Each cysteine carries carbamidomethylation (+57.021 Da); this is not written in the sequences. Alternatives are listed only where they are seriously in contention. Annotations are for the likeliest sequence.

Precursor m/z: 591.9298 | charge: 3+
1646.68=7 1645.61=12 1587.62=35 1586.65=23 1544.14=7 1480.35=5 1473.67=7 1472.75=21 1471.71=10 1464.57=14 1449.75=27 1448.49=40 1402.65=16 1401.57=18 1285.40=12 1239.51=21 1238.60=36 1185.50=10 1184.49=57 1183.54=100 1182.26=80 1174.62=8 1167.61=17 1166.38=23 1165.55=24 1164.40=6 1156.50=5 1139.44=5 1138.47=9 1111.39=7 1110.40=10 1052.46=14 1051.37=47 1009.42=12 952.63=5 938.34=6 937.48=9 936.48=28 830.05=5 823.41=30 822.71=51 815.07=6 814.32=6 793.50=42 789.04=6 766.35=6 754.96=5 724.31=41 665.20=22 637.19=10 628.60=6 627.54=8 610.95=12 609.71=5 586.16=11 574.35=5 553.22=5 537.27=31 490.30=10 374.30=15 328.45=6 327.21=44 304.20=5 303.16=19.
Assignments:
z3	303.16
c3	327.21
z4	374.30
c4	490.30
z5	537.27
c5	637.19
z6	665.20
c6	724.31
z7	766.35
z14 2+	793.50
c15 2+	822.71
z9	936.48
c9	1009.42
z10	1051.37
c10	1110.40
z11	1138.47
c11	1238.60
c12	1401.57
z13	1448.49
c13	1472.75
c14	1587.62
What it could be:
- ATHYM[Oxidation]SDVATQYADGK | 99%
Modifications: oxidation on M5
Chemical formula: C75H112N20O28S
Precursor mass error: +0.0 ppm
Share of listed intensity explained: 45%
Bonds covered: 13 of 15
Observed mass: 1772.768 Da

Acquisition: Enzyme: trypsin. MS/MS on LTQ Orbitrap Velos, fragmentation by ETD. Fragment tolerance: 0.5 m/z.